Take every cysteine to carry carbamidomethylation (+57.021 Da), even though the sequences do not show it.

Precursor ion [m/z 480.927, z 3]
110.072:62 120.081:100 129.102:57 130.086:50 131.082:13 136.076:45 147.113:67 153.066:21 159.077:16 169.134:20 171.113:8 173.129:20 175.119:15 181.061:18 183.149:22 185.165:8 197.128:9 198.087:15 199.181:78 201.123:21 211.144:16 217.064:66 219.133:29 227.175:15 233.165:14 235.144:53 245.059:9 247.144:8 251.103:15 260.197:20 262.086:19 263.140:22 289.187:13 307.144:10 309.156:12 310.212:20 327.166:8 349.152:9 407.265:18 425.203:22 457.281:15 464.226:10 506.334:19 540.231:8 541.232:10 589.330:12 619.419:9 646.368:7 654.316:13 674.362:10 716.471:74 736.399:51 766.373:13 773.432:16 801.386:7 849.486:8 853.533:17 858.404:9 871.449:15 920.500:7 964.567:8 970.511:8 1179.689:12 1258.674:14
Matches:
- M[+15.9949]NPTQHPIVFLK: 99%
Chemical formula: C66H105N17O17S
Calculated mass: 1439.7595 Da
Intensity explained: 45%
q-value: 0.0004
Protein match: Uncharacterized protein LOC118269558 isoform X1 (LOC118269558, A0A9R0D583)
Protein positions: 63-74
Measured neutral mass: 1439.759 Da
Order not shown by the fragments: M1-N2, P3-Q5
Interpreted peaks:
110.072 62 immonium H
120.081 100 immonium F
129.102 57 y_1-H2O
130.086 50 y_1-NH3
131.082 13 unknown
136.076 45 unknown
147.113 67 y_1
153.066 21 unknown
159.077 16 unknown
169.134 20 unknown
171.113 8 unknown
173.129 20 unknown
175.119 15 unknown
181.061 18 unknown
183.149 22 unknown
185.165 8 unknown
197.128 9 unknown
198.087 15 b_2-CH4SO
199.181 78 unknown
201.123 21 unknown
211.144 16 unknown
217.064 66 unknown
219.133 29 unknown
227.175 15 unknown
233.165 14 unknown
235.144 53 unknown
245.059 9 b_2-NH3
247.144 8 unknown
251.103 15 unknown
260.197 20 y_2
262.086 19 b_2
263.140 22 unknown
289.187 13 unknown
307.144 10 unknown
309.156 12 PTQ-H2O internal
310.212 20 y_5++
327.166 8 PTQ internal
349.152 9 unknown
407.265 18 y_3
425.203 22 unknown
457.281 15 PIVF internal
464.226 10 PTQH internal
506.334 19 y_4
540.231 8 unknown
541.232 10 unknown
589.330 12 unknown
619.419 9 y_5
646.368 7 unknown
654.316 13 unknown
674.362 10 PTQHPI internal
716.471 74 y_6
736.399 51 unknown
766.373 13 unknown
773.432 16 unknown
801.386 7 unknown
849.486 8 unknown
853.533 17 y_7
858.404 9 unknown
871.449 15 unknown
920.500 7 unknown
964.567 8 y_8-NH3
970.511 8 b_9-CH4SO
1179.689 12 y_10
1258.674 14 unknown

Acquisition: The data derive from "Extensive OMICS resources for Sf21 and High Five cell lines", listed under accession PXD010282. Species listed for the study: Spodoptera frugiperda and Trichoplusia ni. The sample: strain: Sf21; material: cells; extract: tryptic peptides, high pH reversed-phase prefractionated; method: MaxQuant Andromeda peak list, HCD FTMS. Proteins were subjected to digestion with trypsin. Where isotope peaks gave a fragment's charge, it was converted to its singly charged m/z.